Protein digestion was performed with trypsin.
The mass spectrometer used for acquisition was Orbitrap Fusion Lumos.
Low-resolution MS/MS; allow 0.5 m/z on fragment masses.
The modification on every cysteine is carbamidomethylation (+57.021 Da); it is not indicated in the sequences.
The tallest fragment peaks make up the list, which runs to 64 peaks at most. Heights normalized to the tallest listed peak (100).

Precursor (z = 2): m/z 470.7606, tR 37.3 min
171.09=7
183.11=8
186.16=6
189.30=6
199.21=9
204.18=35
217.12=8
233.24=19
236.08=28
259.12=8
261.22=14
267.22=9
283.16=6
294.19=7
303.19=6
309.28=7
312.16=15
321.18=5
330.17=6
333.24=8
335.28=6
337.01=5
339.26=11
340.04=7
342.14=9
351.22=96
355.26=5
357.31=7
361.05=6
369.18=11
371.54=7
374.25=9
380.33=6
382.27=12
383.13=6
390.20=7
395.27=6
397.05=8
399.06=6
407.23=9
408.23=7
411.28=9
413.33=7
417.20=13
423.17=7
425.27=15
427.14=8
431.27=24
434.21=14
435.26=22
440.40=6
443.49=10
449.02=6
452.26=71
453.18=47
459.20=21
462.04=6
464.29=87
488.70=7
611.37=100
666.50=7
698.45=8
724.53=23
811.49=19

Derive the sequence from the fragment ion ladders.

The precursor appears at m/z 470.7606 with charge 2+; its neutral mass is 939.507 Da.

y series, read from the C-terminus, beginning at water plus a proton (19.018):
y2 204.18: +185.16 = possibly A + N, or G + K/Q (order not shown)
y3 351.22: +147.04 = F
y4 464.29: +113.07 = L/I
y5 611.37: +147.08 = F
y6 724.53: +113.16 = L/I
y7 811.49: +86.96 = S
MH+ minus the last y ion: 129.02 = E

Stepping through the b ions from the N-terminus, beginning from a proton (1.007):
b2 217.12: +216.11 = possibly D + T, or E + S (order not shown)
b3 330.17: +113.05 = L/I

These singly charged ions give only part of the sequence: ESLFLF<185.16>. Each L may be isoleucine.

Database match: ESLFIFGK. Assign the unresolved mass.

Gap 185.16 -> GK (185.116)
Whole peptide: calculated 939.507 Da, measured 939.507.

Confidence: 99%
Ion assignments: y2 = 204.18, y3 = 351.22, y4 = 464.29, y5 = 611.37, y6 = 724.53, y7 = 811.49, b2 = 217.12, b3 = 330.17, y2-H2O = 186.16, y3-H2O = 333.24, b3-H2O = 312.16, b4-H2O = 459.20